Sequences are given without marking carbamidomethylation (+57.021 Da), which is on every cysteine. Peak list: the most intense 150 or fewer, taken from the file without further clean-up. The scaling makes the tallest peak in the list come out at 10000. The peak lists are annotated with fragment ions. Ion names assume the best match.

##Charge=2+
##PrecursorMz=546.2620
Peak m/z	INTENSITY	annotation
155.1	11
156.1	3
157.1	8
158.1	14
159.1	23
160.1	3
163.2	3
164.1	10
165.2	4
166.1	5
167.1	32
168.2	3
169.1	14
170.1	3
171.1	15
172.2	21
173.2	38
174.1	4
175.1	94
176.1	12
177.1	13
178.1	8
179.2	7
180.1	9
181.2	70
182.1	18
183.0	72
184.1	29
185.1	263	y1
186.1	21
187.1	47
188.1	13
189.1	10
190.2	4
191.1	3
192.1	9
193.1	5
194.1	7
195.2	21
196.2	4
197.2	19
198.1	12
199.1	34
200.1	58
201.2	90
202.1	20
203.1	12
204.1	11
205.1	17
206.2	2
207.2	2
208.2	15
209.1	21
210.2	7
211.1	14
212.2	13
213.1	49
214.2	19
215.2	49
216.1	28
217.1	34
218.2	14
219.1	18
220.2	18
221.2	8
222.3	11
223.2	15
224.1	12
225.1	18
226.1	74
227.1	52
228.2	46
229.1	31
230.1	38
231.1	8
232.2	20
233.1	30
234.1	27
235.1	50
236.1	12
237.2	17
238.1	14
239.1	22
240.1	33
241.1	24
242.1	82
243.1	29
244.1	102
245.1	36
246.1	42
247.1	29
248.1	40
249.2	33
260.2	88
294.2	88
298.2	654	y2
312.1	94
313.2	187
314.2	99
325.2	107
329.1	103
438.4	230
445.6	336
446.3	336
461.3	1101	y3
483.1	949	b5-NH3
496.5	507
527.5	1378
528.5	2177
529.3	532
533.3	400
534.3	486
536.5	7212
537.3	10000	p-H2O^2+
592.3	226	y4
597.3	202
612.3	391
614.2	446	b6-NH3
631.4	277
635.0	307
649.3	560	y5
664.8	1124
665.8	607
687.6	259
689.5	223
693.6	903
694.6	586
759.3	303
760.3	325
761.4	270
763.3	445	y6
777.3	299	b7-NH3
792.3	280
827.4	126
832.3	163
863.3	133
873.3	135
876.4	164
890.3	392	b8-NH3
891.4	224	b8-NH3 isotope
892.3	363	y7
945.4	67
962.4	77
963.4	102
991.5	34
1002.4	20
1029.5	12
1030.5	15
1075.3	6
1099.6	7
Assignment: QAENGMYIR[+10.0083]
ID confidence: 99%
Other candidates: none close
Molecular formula: C39[13C]6H72N10[15N]4O15S
Calculated monoisotopic mass: 1090.5105 Da
Matched intensity: 40%
Cleavages seen: 7 of 8
Source protein: Multifunctional protein CAD (CAD, P27708)
Location: 2206-2214
Taxon: Homo sapiens
Neutral mass: 1090.509 Da

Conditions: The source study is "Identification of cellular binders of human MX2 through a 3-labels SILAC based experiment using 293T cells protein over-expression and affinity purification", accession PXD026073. Material from Homo sapiens was analysed. enzyme=trypsin. What were the spectra measured on? LTQ Orbitrap Velos. Fragment masses are of low resolution, good to about 0.5 m/z.